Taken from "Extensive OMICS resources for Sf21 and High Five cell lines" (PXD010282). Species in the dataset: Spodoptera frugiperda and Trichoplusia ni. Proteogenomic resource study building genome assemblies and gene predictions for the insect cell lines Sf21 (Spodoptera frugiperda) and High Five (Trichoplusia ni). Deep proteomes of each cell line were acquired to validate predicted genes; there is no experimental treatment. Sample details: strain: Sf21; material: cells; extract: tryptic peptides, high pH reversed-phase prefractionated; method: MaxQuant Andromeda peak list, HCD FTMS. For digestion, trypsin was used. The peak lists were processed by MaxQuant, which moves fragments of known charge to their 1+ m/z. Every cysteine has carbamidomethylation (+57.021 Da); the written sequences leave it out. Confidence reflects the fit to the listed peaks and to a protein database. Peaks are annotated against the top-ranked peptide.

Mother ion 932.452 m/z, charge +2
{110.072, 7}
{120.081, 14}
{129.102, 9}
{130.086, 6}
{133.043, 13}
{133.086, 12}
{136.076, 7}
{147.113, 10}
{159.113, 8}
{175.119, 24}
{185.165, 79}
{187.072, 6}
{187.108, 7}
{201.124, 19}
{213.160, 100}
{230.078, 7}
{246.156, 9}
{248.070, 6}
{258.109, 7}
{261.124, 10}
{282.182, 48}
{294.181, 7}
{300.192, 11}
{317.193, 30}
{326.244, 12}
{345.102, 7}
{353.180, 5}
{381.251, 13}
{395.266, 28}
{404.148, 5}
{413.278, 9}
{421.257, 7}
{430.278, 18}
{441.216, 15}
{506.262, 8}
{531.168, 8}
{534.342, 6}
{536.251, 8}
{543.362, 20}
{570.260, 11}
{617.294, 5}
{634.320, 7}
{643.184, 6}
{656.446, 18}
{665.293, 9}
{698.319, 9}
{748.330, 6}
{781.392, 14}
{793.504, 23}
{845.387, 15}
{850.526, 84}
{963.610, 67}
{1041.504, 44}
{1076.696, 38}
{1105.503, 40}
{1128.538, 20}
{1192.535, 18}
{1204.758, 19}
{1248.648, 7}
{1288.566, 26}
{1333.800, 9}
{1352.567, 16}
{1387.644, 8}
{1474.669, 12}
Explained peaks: 147.11: y1 | 294.18: y2 | 441.22: y3 | 570.26: y4 | 698.32: y5 | 845.39: y6 | 1105.50: y8 | 1192.54: y9 | 1352.57: y10 | 213.16: b2 | 326.24: b3 | 413.28: b4 | 129.10: y1-H2O | 130.09: y1-NH3 | 506.26: y4-CH4SO | 634.32: y5-CH4SO | 781.39: y6-CH4SO | 1041.50: y8-CH4SO | 1128.54: y9-CH4SO | 1288.57: y10-CH4SO | 1387.64: y11-CH4SO | 1474.67: y12-CH4SO | 395.27: b4-H2O | 185.17: a2 | 282.18: internal VLS-H2O | 300.19: internal VLS | 536.25: internal PYFQ | 665.29: internal PYFQE | 120.08: imm(F) | 133.04: imm(C(cam)) | 136.08: imm(Y)
Sequences that fit:
* LVLSVCSPYFQEM[+15.9949]FK, probability 0.99
Calculated mass: 1862.8947 Da | Share of listed intensity explained: 55% | Bond coverage: 12 of 14 | Stretches of unproven order: L1-V2, P8-Y9